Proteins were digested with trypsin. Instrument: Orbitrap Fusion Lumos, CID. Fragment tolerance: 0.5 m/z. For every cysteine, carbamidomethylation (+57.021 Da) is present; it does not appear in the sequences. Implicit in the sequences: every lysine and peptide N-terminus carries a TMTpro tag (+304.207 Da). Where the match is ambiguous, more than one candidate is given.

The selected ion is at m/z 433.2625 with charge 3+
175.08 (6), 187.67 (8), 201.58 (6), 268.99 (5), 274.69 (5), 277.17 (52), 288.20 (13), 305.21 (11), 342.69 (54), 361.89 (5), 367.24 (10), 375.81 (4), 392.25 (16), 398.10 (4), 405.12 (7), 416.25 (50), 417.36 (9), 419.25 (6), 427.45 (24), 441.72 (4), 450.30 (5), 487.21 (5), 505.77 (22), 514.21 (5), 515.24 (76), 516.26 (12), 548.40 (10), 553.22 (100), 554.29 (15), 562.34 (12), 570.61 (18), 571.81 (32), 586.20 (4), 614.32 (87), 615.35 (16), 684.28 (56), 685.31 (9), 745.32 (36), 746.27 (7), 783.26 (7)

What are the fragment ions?
175.08: y1+ +R
288.20: y2+ +L
416.25: y3+ +Q
553.22: y4+ +H
277.17: y4++
684.28: y5+ +M
342.69: y5++
783.26: y6+ +V
392.25: y6++
515.24: b2+ +PL
614.32: b3+ +V
745.32: b4+ +M
441.72: b5++ +H
505.77: b6++ +Q
562.34: b7++ +L
398.10: y3-H2O+
487.21: a2+
427.45: prec-H2O+++
417.36: y3+ isotope
516.26: b2+ isotope
554.29: y4+ isotope
615.35: b3+ isotope
685.31: y5+ isotope
746.27: b4+ isotope

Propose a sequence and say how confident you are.
PLVMHQLR
Estimated confidence: near certain
Competing matches: n/a

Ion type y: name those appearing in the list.
y1, y2, y3, y4, y5 and y6.